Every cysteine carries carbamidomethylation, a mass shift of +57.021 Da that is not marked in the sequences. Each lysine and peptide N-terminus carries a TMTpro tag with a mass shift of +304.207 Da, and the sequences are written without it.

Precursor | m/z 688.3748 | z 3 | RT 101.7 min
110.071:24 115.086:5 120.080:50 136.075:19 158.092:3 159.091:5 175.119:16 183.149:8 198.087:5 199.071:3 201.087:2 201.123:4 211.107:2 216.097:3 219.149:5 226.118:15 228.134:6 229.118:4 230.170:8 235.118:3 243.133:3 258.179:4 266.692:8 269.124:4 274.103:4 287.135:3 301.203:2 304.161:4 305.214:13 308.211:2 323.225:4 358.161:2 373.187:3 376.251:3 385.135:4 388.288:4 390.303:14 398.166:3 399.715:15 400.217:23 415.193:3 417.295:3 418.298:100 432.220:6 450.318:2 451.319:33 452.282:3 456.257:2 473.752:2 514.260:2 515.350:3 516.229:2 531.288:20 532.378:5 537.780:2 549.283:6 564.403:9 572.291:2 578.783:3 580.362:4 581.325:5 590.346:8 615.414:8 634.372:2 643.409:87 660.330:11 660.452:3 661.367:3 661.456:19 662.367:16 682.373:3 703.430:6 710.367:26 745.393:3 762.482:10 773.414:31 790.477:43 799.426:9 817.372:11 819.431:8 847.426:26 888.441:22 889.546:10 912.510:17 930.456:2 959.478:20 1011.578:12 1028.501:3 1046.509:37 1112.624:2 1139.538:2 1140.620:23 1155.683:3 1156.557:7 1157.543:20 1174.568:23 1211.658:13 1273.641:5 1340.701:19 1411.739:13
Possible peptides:
1. LPQFVQSADLEVQER | very strong
Elemental formula: C85[13C]7H148N22[15N]2O29
Calculated monoisotopic mass: 2062.1020 Da
Error: +0.3 ppm
Matched intensity: 56%
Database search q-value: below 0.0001
Taxon: Mus musculus
Fragment annotation: 120.080 = imm. F, 158.092 = y(1)-NH3, 175.119 = y(1), 198.087 = int QS-H2O, 201.123 = int DL-CO, 216.097 = int QS, 226.118 = int PQ, 228.134 = int VQ, 229.118 = int DL, 243.133 = int LE, 274.103 = int SAD, 287.135 = y(2)-NH3, 304.161 = y(2), 305.214 = intact tag, 358.161 = int DLE, 373.187 = int PQF, 390.303 = a(1), 415.193 = y(3)-NH3, 418.298 = b(1), 432.220 = y(3), 514.260 = y(4)-NH3, 515.350 = b(2), 531.288 = y(4), 578.783 = y(10)-H2O 2+, 615.414 = a(3), 643.409 = b(3), 660.330 = y(5), 682.373 = precursor-H2O 3+, 762.482 = a(4), 773.414 = y(6), 790.477 = b(4), 888.441 = y(7), 889.546 = b(5), 959.478 = y(8), 1028.501 = y(9)-H2O, 1046.509 = y(9), 1156.557 = y(10)-H2O, 1157.543 = y(10)-NH3, 1174.568 = y(10), 1273.641 = y(11)

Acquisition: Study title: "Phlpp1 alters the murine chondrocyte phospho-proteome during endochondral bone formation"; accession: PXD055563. Sample organism: Mus musculus. Sample conditions: material: chondrocytes; extract: total protein (unenriched); fraction: 05. Enzymatic digestion was performed using trypsin. Data acquired on Orbitrap Fusion Lumos.